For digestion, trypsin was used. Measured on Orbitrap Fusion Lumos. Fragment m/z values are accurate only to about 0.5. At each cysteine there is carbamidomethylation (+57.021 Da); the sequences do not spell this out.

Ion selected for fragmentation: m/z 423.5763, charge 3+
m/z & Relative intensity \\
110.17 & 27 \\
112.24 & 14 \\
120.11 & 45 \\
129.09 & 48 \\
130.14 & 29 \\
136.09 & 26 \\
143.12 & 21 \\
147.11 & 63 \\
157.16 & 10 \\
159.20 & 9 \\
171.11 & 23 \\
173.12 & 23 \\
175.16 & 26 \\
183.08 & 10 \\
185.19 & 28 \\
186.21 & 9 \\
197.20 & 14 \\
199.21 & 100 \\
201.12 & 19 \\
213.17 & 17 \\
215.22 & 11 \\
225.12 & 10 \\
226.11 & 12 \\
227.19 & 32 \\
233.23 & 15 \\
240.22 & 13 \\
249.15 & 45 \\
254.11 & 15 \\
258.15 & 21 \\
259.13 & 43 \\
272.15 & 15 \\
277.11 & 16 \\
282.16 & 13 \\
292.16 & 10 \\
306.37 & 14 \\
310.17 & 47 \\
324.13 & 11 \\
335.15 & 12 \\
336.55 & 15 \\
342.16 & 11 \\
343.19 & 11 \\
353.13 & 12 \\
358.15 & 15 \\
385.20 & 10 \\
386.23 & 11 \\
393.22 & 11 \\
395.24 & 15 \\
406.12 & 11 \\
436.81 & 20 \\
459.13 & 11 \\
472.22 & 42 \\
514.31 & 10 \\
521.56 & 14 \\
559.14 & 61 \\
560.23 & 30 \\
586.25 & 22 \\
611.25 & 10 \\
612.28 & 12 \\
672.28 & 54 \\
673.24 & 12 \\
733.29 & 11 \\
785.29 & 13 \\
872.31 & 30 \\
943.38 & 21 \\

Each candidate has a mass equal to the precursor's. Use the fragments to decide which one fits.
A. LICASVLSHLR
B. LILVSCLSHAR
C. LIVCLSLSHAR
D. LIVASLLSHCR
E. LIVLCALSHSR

D, namely LIVASLLSHCR. b and y ions that find a matching peak: 5 for A, 4 for B, 6 for C, 13 for D and 5 for E.

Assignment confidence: near certain
Labelled peaks: 110.17 is immonium H, 157.16 is y(1)-H2O, 175.16 is y(1), 199.21 is a(2), 227.19 is b(2), 335.15 is y(2), 336.55 is y(5)(2+), 393.22 is y(6)(2+), 436.81 is y(7)(2+), 472.22 is y(3), 559.14 is y(4), 560.23 is y(4) isotope, 672.28 is y(5), 673.24 is y(5) isotope, 785.29 is y(6), 872.31 is y(7), 943.38 is y(8)